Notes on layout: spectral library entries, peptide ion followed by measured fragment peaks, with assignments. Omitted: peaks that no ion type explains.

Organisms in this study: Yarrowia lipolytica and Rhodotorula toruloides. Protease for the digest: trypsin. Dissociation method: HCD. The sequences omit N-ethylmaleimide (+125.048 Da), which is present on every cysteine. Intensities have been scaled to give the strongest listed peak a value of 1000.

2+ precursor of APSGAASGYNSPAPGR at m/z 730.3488
1291.604 | 714 y14+
1273.597 | 55 y14-H2O+
1204.573 | 388 y13+
1147.544 | 196 y12+
1131.507 | 126 b13+
1076.511 | 823 y11+
1005.474 | 1000 y10+
963.423 | 97 b11+
918.441 | 673 y9+
876.387 | 44 b10+
861.422 | 152 y8+
762.348 | 44 b9+
721.834 | 114 prec-NH3++
721.342 | 337 prec-H2O++
698.358 | 232 y7+
694.831 | 683 y15++
685.826 | 86 y15-H2O++
637.301 | 46 y14-H2O++
599.272 | 52 b8+
584.313 | 172 y6+
542.254 | 74 b7+
524.247 | 75 b7-H2O+
497.283 | 293 y5+
471.218 | 33 int(PSGAAS)
455.222 | 226 b6+
437.215 | 45 b6-H2O+
400.231 | 41 y4+
384.187 | 314 b5+
366.178 | 64 b5-H2O+
356.192 | 143 a5+
329.192 | 292 y3+
313.149 | 233 b4+
312.166 | 50 y3-NH3+
295.139 | 46 b4-H2O+
285.156 | 64 a4+
256.128 | 112 b3+
242.114 | 44 int(PSG)
216.097 | 43 int(SGA)
185.091 | 55 int(PS)
175.118 | 54 y1+
169.096 | 146 b2+
159.076 | 49 int(AS)
141.101 | 223 a2+
131.081 | 34 int(AS-CO)
Posterior probability: 99%

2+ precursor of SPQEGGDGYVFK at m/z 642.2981
1099.505 | 398 y10+
1082.477 | 419 y10-NH3+
990.420 | 114 b10+
972.408 | 63 b10-H2O+
971.443 | 896 y9+
953.436 | 202 y9-H2O+
891.343 | 74 b9+
842.402 | 1000 y8+
785.381 | 219 y7+
728.357 | 191 y6+
671.263 | 68 b7+
633.781 | 52 prec-NH3++
633.291 | 174 prec-H2O++
613.335 | 228 y5+
598.782 | 910 y11++
590.276 | 110 y11-NH3++
589.773 | 69 y11-H2O++
541.251 | 429 y10-H2O++
442.193 | 281 b4+
414.198 | 63 a4+
393.248 | 164 y3+
355.160 | 103 int(PQE)
313.150 | 109 b3+
295.140 | 128 b3-H2O+
294.180 | 495 y2+
276.170 | 56 y2-H2O+
258.107 | 64 int(QE)
226.117 | 194 int(PQ)
185.091 | 256 b2+
157.096 | 420 a2+
147.111 | 172 y1+
136.075 | 65 imm. Y
130.086 | 58 y1-NH3+
129.101 | 123 y1-H2O+
120.080 | 104 imm. F
Posterior probability: 99%

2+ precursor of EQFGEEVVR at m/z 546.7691
945.456 | 93 y8-H2O+
835.418 | 667 y7+
688.350 | 538 y6+
631.329 | 116 y5+
537.767 | 1000 prec-H2O++
502.292 | 193 y4+
418.215 | 200 y7++
274.183 | 149 y2+
258.108 | 100 b2+
240.095 | 341 b2-H2O+
175.117 | 198 y1+
120.079 | 544 imm. F
Posterior probability: 99%